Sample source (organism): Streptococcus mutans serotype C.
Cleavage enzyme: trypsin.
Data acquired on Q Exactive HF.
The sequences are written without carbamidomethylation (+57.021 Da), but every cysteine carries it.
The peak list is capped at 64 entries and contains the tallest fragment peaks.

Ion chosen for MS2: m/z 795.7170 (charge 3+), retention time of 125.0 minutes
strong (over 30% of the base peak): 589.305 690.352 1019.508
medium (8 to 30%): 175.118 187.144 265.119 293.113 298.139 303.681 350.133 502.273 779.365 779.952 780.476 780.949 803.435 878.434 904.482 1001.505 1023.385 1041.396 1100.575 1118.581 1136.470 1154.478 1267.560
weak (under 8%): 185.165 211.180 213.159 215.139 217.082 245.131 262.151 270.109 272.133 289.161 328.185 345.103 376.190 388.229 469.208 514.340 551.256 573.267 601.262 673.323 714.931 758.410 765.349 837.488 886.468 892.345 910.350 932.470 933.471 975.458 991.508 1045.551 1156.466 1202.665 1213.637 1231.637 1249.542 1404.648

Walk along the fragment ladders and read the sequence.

Neutral precursor mass: 2384.129 Da, from m/z 795.7170 at charge 3+.

In the y series, reading runs from the C-terminus and begins at water plus a proton (19.018):
y1 175.118: +156.100 = R
y2 289.161: +114.043 = N
y3 388.229: +99.068 = V
y4 502.273: +114.044 = N
y5 589.305: +87.032 = S
y6 690.352: +101.047 = T
y7 803.435: +113.083 = L/I
y8 904.482: +101.047 = T
y9 1019.508: +115.026 = D
y10 1118.581: +99.073 = V
Last y ion to MH+: 1266.56 = a gap that this step does not resolve

The b ladder begins at 1.007 (a proton) and is read from the N-terminus:
b2 293.113: +292.106 = a gap that fits E + Y (order open)
b3 350.133: +57.020 = G
b? 910.350: +560.217 = a gap that this step does not resolve
b? 1041.396: +131.046 = M
b? 1154.478: +113.082 = L/I
b? 1267.560: +113.082 = L/I

Result: [292.106]G[560.217]MLLVDTLTSNVNR, incomplete where a mass is shown. L is written for L/I.

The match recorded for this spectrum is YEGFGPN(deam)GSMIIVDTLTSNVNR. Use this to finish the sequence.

292.106 = YE (calculated 292.106)
560.217 = FGPN(deam)GS (calculated 560.223)
The peptide's calculated mass is 2384.132 Da.

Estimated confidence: highly likely
Fragment assignments:
- 175.118: y1
- 289.161: y2
- 388.229: y3
- 502.273: y4
- 589.305: y5
- 690.352: y6
- 803.435: y7
- 904.482: y8
- 1019.508: y9
- 1118.581: y10
- 293.113: b2
- 350.133: b3
- 910.350: b9
- 1041.396: b10
- 1154.478: b11
- 1267.560: b12
- 272.133: y2-NH3
- 673.323: y6-NH3
- 886.468: y8-H2O
- 1001.505: y9-H2O
- 1100.575: y10-H2O
- 892.345: b9-H2O
- 1023.385: b10-H2O
- 1136.470: b11-H2O
- 1249.542: b12-H2O
- 265.119: a2
- 185.165: internal IV-CO
- 187.144: internal TL-CO
- 213.159: internal IV
- 215.139: internal TL
- 217.082: internal DT
- 245.131: internal MI
- 270.109: internal GPN(deam)
- 328.185: internal IVD
- 601.262: internal PN(deam)GSMI